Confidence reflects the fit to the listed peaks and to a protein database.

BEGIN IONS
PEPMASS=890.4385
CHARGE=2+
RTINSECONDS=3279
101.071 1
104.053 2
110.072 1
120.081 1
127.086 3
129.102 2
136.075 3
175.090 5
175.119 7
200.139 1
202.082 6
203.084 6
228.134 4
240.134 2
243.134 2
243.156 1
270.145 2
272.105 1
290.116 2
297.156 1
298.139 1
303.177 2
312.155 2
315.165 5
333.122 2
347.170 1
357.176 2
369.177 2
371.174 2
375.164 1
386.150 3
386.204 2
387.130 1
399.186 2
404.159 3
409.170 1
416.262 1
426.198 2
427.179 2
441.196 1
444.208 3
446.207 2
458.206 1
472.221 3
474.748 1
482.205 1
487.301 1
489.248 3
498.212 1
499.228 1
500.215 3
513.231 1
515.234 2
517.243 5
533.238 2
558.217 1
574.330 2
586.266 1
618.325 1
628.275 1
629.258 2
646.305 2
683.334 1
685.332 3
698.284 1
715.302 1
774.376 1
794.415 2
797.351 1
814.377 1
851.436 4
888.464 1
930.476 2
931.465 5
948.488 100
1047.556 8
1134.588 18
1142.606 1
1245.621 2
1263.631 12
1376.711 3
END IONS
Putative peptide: AMSNLESVPGGYSALQR
P(correct): 99%
Calculated monoisotopic mass: 1778.8621 Da
Error: +0.2 ppm
Share of listed intensity explained: 81%
Bond coverage: 14 of 16
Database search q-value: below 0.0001
From protein: Ubiquilin-like protein (Ubqn, Q9VWD9)
Location: 211-227
Species: Drosophila melanogaster
Precursor neutral mass: 1778.862 Da
Residues whose order the peaks leave open: A1-M2, G11-Y12
What each peak is:
* 101.071 = immonium Q
* 104.053 = immonium M
* 136.075 = immonium Y
* 175.090 = a_2
* 175.119 = y_1
* 200.139 = internal-NL-CO
* 202.082 = internal-SN
* 203.084 = b_2
* 228.134 = internal-NL
* 243.134 = internal-LE
* 272.105 = b_3-H2O
* 290.116 = b_3
* 297.156 = internal-SNL-H2O
* 303.177 = y_2
* 315.165 = internal-SNL
* 333.122 = internal-MSN
* 357.176 = internal-NLE
* 375.164 = internal-PGGY
* 386.150 = b_4-H2O
* 387.130 = b_4-NH3
* 404.159 = b_4
* 416.262 = y_3
* 444.208 = internal-SNLE
* 446.207 = internal-MSNL
* 474.748 = y_9++
* 487.301 = y_4
* 489.248 = a_5
* 499.228 = b_5-H2O
* 500.215 = b_5-NH3
* 517.243 = b_5
* 533.238 = internal-PGGYSA
* 574.330 = y_5
* 628.275 = b_6-H2O
* 629.258 = b_6-NH3
* 715.302 = b_7-H2O
* 794.415 = y_7
* 814.377 = b_8-H2O
* 851.436 = y_8
* 930.476 = y_9-H2O
* 931.465 = y_9-NH3
* 948.488 = y_9
* 1047.556 = y_10
* 1134.588 = y_11
* 1245.621 = y_12-H2O
* 1263.631 = y_12
* 1376.711 = y_13

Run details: The sample is from Drosophila melanogaster. Digestion: trypsin. Which instrument and fragmentation? Q Exactive and HCD.